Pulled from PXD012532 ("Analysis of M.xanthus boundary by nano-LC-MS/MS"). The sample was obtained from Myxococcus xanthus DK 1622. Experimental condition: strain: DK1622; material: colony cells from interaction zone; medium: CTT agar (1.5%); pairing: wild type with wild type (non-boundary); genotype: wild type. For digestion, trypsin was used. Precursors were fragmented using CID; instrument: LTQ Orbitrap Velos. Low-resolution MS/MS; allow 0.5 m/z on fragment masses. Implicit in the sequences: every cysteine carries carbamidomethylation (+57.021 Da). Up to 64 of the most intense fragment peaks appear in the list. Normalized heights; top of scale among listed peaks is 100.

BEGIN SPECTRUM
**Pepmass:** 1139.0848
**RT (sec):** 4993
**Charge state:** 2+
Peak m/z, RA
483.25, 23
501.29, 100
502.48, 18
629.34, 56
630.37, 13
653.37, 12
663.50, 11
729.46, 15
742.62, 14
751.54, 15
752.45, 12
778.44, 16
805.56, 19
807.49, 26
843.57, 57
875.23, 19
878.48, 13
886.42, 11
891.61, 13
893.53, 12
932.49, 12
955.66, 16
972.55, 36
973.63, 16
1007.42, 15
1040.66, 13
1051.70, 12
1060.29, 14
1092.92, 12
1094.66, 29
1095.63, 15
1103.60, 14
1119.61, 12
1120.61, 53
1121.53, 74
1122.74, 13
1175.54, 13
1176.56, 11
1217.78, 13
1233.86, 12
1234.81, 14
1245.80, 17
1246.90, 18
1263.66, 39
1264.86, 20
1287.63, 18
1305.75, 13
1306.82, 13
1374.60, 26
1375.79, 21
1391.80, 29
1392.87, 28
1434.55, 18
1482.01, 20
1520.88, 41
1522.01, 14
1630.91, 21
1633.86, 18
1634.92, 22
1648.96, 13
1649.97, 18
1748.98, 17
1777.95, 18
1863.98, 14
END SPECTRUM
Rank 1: GTAALDDLEQQYETLKPSGLK
Probability correct: 99%
Chemical formula: C99H161N25O36; Calculated mass: 2276.1536 Da; Precursor mass error: +0.6 ppm; Share of listed intensity explained: 49%; Bonds covered: 11 of 20; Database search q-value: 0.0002; From protein: Amidohydrolase family protein (MXAN_0094, Q1DG46); Protein positions: 120-140; Protein's organism: Myxococcus xanthus; Precursor neutral mass: 2276.155 Da
Fragment matches: 483.25: y5-H2O, 501.29: y5, 502.48: y5 isotope, 629.34: y6, 630.37: y6 isotope, 729.46: a8, 843.57: y8, 875.23: y15++, 886.42: b9, 932.49: y16++, 972.55: y9, 973.63: y9 isotope, 1060.29: y19++, 1263.66: y11, 1264.86: y11 isotope, 1287.63: b12-H2O, 1391.80: y12, 1392.87: y12 isotope, 1434.55: b13, 1520.88: y13, 1522.01: y13 isotope, 1633.86: y14, 1634.92: y14 isotope, 1748.98: y15, 1863.98: y16